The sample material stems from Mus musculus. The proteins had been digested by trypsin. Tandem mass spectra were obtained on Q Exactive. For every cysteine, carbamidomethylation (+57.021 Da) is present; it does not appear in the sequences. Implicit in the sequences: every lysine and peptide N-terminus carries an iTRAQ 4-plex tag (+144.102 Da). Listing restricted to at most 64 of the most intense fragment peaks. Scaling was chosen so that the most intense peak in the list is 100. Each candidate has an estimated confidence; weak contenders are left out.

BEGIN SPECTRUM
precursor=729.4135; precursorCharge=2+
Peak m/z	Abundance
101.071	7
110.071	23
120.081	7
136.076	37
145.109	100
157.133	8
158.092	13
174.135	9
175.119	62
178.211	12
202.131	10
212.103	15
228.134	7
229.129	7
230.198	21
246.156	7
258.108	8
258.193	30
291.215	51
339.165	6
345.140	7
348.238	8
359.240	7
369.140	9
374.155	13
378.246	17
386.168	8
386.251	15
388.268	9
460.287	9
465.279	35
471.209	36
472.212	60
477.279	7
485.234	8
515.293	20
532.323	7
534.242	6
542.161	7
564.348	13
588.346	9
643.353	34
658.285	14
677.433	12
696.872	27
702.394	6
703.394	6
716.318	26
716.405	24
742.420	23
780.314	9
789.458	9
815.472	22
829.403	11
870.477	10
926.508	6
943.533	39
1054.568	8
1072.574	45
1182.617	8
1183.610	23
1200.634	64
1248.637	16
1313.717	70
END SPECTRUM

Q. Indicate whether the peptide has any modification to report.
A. Modifications to report: none.

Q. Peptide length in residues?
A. 11 residues long.

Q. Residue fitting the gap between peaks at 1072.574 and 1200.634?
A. The gap is 128.060, which matches glutamine (Q), residue mass 128.059.

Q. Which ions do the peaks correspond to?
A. [(101.071, "immonium Q"), (145.109, "tag ion"), (158.092, "y1-NH3"), (175.119, "y1"), (228.134, "int. QV"), (229.129, "y2-NH3"), (230.198, "a1"), (246.156, "y2"), (258.108, "int. QE"), (258.193, "b1"), (359.240, "y3"), (386.168, "int. QEQ"), (386.251, "b2"), (460.287, "y4"), (485.234, "int. QEQV"), (515.293, "b3"), (588.346, "y5"), (643.353, "b4"), (716.405, "y6"), (742.420, "b5"), (815.472, "y7"), (870.477, "b6"), (926.508, "y8-NH3"), (943.533, "y8"), (1054.568, "y9-H2O"), (1072.574, "y9"), (1182.617, "y10-H2O"), (1183.610, "y10-NH3"), (1200.634, "y10")]

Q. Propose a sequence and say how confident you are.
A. IQEQVQQTLAR (confidence 99%)

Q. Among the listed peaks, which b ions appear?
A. b1, b2, b3, b4, b5 and b6.

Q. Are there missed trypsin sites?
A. Zero.

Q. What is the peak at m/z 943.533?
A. The identity of the m/z 943.533 peak is y8: the last 8 residues (QVQQTLAR), charge 1+.